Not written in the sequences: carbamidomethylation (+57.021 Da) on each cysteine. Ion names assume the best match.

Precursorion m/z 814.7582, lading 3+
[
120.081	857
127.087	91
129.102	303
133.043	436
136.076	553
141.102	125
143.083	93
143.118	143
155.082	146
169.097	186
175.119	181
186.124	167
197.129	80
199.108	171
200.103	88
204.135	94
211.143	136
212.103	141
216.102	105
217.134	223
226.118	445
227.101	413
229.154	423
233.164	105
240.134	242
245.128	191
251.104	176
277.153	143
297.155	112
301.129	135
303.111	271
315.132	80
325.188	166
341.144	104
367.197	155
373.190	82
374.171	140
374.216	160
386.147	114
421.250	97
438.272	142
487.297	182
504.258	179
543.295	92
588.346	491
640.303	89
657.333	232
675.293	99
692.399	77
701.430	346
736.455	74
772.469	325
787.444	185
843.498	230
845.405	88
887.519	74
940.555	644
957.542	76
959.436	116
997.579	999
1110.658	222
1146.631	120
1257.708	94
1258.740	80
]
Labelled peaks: 175.119 [y_1] | 374.216 [y_3] | 487.297 [y_4] | 588.346 [y_5] | 701.430 [y_6] | 772.469 [y_7] | 843.498 [y_8] | 940.555 [y_9] | 997.579 [y_10] | 1110.658 [y_11] | 1257.708 [y_12] | 143.083 [b_2] | 303.111 [b_3] | 675.293 [b_6] | 845.405 [b_8] | 959.436 [b_9] | 127.087 [int. GP-28] | 141.102 [int. PA-28] | 155.082 [int. GP] | 169.097 [int. PA] | 199.108 [int. PE-28] | 200.103 [int. AQ] | 212.103 [int. NP] | 226.118 [int. PQ] | 227.101 [int. PE] | 240.134 [int. PAA] | 297.155 [int. GPAA] | 325.188 [int. LNP] | 341.144 [int. NPE] | 373.190 [int. PQF] | 374.171 [int. PEF] | 386.147 [int. CPQ] | 543.295 [int. PQFGL] | 657.333 [int. PQFGLN] | 120.081 [immonium F] | 133.043 [immonium C(cam)]
Best candidate: AACPQFGLNPEFIGPAAITLAQR (99%)
Modifications: only the fixed ones
Error: +0.1 ppm
Bond coverage: 16 of 22
Protein: Succinate dehydrogenase iron-sulfur subunit (frdB, B4EWY6)
Location: 154-176
Neutral mass: 2441.253 Da
Residues whose order the peaks leave open: P4-F6, G7-L8, P10-E11, A21-Q22

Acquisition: The study covers Candida albicans and Proteus mirabilis HI4320. Recorded for this sample: strain: HI4320; medium: KBM cell culture medium; treatment: none (unconditioned medium); time: 5 h. For digestion, trypsin was used. The instrument was Q Exactive HF.